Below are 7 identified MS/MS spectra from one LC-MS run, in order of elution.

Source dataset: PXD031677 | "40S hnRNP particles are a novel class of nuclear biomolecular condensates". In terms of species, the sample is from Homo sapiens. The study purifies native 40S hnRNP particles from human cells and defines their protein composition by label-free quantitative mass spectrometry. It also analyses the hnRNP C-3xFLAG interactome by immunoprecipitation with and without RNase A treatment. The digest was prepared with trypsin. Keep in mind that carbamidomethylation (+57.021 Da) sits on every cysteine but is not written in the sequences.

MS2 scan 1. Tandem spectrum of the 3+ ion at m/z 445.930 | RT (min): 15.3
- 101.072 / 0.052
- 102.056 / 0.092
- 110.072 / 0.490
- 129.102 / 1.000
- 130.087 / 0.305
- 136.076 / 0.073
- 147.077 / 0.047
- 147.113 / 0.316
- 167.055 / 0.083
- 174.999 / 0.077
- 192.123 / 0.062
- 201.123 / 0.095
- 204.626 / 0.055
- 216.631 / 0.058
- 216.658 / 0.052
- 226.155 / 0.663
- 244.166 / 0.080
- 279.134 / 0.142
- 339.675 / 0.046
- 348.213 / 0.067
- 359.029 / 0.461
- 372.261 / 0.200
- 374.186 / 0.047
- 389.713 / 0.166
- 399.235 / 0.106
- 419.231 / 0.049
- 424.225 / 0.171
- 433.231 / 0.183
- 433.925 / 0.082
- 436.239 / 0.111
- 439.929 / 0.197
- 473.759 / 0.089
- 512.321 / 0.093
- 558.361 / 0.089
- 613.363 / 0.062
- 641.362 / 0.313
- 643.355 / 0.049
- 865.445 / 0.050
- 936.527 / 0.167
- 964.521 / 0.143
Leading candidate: RLEIEHSVPKK
How sure: 99%
Protein: Insulin-like growth factor 2 mRNA-binding protein 1 (IGF2BP1, Q9NZI8)
Taxon: Homo sapiens
Peak annotations:
  147.113 y(1)
  372.261 y(3)
  558.361 y(5)
  348.213 y(6)++
  399.235 b(3)
  512.321 b(4)
  641.362 b(5)
  389.713 b(6)++
  865.445 b(7)
  433.231 b(7)++
  964.521 b(8)
  129.102 y(1)-H2O
  130.087 y(1)-NH3
  424.225 b(7)-H2O++
  473.759 b(8)-H2O++
  613.363 a(5)
  936.527 a(8)
  439.929 p-H2O+++
  226.155 int. PK
  102.056 imm E
  110.072 imm H

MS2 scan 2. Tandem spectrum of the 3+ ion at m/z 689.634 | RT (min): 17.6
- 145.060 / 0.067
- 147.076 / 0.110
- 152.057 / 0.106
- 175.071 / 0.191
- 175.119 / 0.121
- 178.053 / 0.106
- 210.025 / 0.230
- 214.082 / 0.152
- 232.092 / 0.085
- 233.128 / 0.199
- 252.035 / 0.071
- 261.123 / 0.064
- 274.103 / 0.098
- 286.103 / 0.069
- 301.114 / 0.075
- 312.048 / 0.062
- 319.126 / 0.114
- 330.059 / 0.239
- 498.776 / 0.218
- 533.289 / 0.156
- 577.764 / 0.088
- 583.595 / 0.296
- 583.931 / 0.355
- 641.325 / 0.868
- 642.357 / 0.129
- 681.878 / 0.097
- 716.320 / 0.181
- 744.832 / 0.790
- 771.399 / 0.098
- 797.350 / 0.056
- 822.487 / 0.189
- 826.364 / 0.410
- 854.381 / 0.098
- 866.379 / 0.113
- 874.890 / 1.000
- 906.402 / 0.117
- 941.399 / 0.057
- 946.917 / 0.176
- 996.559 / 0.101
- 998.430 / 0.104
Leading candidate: SSGSPYGGGYGSGGGSGGYGSRR
How sure: 90%
Protein: Heterogeneous nuclear ribonucleoprotein A3 (HNRNPA3, P51991)
Taxon: Homo sapiens
Peak annotations:
  175.119 y(1)
  577.764 y(13)++
  716.320 y(16)++
  744.832 y(17)++
  826.364 y(18)++
  874.890 y(19)++
  946.917 y(21)++
  175.071 b(2)
  232.092 b(3)
  319.126 b(4)
  866.379 y(19)-NH3++
  214.082 b(3)-H2O
  301.114 b(4)-H2O
  147.076 a(2)
  145.060 int. SG
  233.128 int. PY-CO
  261.123 int. PY

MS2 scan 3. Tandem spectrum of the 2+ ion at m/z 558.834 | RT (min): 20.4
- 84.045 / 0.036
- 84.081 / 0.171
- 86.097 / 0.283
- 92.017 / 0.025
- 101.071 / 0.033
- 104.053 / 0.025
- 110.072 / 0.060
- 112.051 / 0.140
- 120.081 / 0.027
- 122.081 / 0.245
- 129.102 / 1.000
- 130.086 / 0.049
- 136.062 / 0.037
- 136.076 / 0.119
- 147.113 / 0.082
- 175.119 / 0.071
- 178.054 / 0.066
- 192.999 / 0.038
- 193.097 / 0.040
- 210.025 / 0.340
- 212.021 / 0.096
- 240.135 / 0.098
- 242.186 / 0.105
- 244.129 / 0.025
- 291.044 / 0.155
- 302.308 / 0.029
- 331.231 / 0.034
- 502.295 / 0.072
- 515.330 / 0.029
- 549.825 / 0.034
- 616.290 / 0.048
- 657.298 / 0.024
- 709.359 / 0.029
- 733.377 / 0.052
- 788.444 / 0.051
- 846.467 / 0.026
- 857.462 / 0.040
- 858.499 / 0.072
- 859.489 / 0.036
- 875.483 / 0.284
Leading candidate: LKSSELQAIK
How sure: 99%
Protein: RNA-binding protein Raly (RALY, Q9UKM9)
Taxon: Homo sapiens
Peak annotations:
  147.113 y(1)
  331.231 y(3)
  788.444 y(7)
  875.483 y(8)
  502.295 y(9)++
  242.186 b(2)
  857.462 b(8)
  129.102 y(1)-H2O
  130.086 y(1)-NH3
  549.825 p-H2O++
  84.045 imm E-H2O
  84.081 imm K-NH3
  86.097 imm L/I
  101.071 imm Q

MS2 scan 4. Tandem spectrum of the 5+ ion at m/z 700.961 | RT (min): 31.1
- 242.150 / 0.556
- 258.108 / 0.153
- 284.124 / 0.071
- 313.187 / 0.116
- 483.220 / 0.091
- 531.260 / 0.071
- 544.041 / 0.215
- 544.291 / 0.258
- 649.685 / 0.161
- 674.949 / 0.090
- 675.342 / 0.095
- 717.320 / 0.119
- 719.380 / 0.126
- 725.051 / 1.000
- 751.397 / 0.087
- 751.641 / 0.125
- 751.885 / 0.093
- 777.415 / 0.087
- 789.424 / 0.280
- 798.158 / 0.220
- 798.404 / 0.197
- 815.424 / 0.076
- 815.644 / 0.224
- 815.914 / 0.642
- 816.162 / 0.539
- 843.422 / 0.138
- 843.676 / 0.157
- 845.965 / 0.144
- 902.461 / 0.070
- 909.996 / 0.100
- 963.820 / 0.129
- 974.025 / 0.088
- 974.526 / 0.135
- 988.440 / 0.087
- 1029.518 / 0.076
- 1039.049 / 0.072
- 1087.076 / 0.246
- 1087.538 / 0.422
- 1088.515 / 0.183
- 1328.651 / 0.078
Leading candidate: IQAGEIGEMKDGVPEGAQLQGPVHRNPTYRPR
How sure: 90%
Protein: Y-box-binding protein 3 (YBX3, P16989)
Taxon: Homo sapiens
Peak annotations:
  845.965 y(14)++
  909.996 y(15)++
  974.025 y(17)++
  649.685 y(17)+++
  1087.076 y(19)++
  725.051 y(19)+++
  815.424 y(22)+++
  963.820 y(26)+++
  242.150 b(2)
  313.187 b(3)
  798.404 b(8)
  1328.651 b(13)
  258.108 int. AGE
  284.124 int. PEG
  483.220 int. PEGAQ
  974.526 y(17)++ M+1

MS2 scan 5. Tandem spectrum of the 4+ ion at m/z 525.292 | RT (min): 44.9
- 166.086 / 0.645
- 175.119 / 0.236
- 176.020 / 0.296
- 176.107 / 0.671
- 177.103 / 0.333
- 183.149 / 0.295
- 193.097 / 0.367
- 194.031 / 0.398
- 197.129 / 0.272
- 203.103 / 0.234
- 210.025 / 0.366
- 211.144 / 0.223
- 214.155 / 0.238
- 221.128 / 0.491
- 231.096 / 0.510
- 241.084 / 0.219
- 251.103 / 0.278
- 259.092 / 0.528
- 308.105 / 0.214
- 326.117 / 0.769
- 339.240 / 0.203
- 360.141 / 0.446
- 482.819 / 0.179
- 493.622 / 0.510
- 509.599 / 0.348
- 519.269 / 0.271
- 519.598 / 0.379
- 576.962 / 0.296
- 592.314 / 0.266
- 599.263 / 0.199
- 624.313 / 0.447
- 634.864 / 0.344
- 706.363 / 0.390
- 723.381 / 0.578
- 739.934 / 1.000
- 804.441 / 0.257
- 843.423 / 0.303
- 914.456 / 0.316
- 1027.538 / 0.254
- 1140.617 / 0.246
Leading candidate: FTEEIPLKILAHNNFVGR
How sure: 99%
Protein: Insulin-like growth factor 2 mRNA-binding protein 3 (IGF2BP3, O00425)
Taxon: Homo sapiens
Peak annotations:
  175.119 y(1)
  592.314 y(5)
  706.363 y(6)
  843.423 y(7)
  914.456 y(8)
  1027.538 y(9)
  1140.617 y(10)
  634.864 y(11)++
  739.934 y(13)++
  493.622 y(13)+++
  221.128 a(2)
  339.240 int. PLK
  360.141 int. TEE

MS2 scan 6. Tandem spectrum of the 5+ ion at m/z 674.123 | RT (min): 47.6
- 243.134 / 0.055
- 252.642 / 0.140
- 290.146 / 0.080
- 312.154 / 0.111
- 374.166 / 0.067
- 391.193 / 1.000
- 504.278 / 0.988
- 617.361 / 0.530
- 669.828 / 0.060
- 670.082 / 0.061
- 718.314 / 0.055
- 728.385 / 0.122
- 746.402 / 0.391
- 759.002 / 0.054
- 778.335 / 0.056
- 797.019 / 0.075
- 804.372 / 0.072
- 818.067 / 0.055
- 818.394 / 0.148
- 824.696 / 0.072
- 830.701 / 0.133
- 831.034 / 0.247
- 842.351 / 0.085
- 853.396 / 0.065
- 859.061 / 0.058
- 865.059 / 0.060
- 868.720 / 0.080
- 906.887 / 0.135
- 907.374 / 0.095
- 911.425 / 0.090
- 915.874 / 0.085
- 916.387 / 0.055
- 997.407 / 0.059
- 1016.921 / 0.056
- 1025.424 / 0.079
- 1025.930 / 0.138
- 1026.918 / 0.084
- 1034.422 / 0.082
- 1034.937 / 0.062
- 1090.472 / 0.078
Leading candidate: EDTEEHHLRDYFEEYGKIDTIEIITDR
How sure: 90%
Protein: Heterogeneous nuclear ribonucleoproteins A2/B1 (HNRNPA2B1, P22626)
Taxon: Homo sapiens
Peak annotations:
  290.146 y(2)
  391.193 y(3)
  504.278 y(4)
  252.642 y(4)++
  617.361 y(5)
  746.402 y(6)
  915.874 b(14)++
  997.407 b(15)++
  1025.930 b(16)++
  374.166 y(3)-NH3
  842.351 b(13)-H2O++
  907.374 b(14)-NH3++
  1016.921 b(16)-H2O++
  243.134 int. IE

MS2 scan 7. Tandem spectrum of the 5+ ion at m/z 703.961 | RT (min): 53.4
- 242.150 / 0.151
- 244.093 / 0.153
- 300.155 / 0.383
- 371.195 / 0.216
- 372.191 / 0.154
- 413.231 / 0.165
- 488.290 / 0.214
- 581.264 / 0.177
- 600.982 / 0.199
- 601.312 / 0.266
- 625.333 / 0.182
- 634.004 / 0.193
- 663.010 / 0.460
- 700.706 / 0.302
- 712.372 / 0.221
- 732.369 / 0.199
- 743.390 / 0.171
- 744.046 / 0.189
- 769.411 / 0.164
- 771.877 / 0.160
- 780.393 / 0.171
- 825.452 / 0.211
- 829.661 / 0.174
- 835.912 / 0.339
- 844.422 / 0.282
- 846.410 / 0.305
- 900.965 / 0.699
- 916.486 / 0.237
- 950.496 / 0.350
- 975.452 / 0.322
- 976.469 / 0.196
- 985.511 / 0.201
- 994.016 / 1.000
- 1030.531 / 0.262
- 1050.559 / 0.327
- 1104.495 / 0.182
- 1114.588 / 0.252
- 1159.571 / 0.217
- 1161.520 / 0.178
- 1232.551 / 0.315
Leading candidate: AIDALREFNEEGALSVLQQFKESDLSHVQNK
How sure: 99%
Protein: Heterogeneous nuclear ribonucleoprotein R (HNRNPR, O43390)
Taxon: Homo sapiens
Peak annotations:
  625.333 y(5)
  712.372 y(6)
  825.452 y(7)
  413.231 y(7)++
  780.393 y(13)++
  844.422 y(14)++
  900.965 y(15)++
  600.982 y(15)+++
  950.496 y(16)++
  634.004 y(16)+++
  994.016 y(17)++
  663.010 y(17)+++
  1050.559 y(18)++
  700.706 y(18)+++
  1114.588 y(20)++
  743.390 y(20)+++
  300.155 b(3)
  371.195 b(4)
  769.411 b(7)
  916.486 b(8)
  1030.531 b(9)
  1159.571 b(10)
  372.191 y(3)-NH3
  771.877 y(13)-NH3++
  835.912 y(14)-NH3++
  985.511 y(17)-NH3++
  242.150 int. LQ
  244.093 int. NE
  601.312 y(15)+++ M+1